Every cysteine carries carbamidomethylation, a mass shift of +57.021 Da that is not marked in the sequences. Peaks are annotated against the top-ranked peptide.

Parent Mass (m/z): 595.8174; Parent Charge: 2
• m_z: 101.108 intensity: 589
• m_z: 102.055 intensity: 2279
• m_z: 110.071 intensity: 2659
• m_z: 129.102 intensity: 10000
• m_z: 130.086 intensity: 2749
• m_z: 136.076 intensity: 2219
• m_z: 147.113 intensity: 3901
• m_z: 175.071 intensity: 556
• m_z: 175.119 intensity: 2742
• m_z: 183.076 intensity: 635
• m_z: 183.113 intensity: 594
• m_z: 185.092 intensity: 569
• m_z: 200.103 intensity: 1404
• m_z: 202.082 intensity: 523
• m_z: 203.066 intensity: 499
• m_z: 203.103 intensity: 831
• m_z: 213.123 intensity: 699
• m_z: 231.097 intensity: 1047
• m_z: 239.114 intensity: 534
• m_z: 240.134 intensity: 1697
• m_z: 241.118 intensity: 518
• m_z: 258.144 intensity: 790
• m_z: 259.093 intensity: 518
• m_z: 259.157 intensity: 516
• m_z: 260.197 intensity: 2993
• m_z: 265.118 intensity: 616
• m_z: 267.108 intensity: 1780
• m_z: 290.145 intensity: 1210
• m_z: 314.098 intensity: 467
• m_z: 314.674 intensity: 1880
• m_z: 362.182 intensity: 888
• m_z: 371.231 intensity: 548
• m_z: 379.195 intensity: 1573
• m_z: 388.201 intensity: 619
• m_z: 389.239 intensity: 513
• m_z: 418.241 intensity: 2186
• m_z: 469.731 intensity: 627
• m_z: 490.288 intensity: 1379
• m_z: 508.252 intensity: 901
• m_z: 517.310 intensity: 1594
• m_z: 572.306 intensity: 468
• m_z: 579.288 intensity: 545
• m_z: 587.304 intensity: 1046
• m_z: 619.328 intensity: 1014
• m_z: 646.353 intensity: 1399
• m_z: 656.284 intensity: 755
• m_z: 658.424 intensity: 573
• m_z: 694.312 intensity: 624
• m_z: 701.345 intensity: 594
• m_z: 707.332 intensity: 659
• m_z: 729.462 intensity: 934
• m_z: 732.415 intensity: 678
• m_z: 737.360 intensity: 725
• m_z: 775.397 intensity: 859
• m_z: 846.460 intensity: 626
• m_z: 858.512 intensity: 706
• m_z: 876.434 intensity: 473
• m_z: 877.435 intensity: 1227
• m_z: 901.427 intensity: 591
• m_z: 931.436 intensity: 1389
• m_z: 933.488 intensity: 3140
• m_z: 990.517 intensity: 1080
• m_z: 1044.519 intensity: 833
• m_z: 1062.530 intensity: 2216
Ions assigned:
129.102 y1-H2O
147.113 y1
933.488 y8
260.197 y2
130.086 y1-NH3
102.055 E immonium
1062.530 y9
240.134 b2-H2O
931.436 b8
490.288 y4
587.304 prec-NH3(2+)
619.328 y5
1044.519 b9
258.144 b2
732.415 y6
846.460 y7
701.345 b6
101.108 a1
371.231 y3-H2O
241.118 b2-NH3
389.239 y3
572.306 b5
Call: KESNLETELK
Probability: 0.99
Calculated mass: 1189.6190 Da
Error: +1.0 ppm
Cleavages seen: 9 of 9
From protein: Golgin subfamily A member 4 (GOLGA4, Q13439)
Species: Homo sapiens

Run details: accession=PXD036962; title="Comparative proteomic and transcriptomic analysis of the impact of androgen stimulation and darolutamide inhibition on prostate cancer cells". Derived from Homo sapiens. Experimental condition: strain: VCaP; material: prostate cancer cell line. Cleaved with trypsin. Peptides were fragmented with HCD and the spectra were recorded on Q Exactive Plus.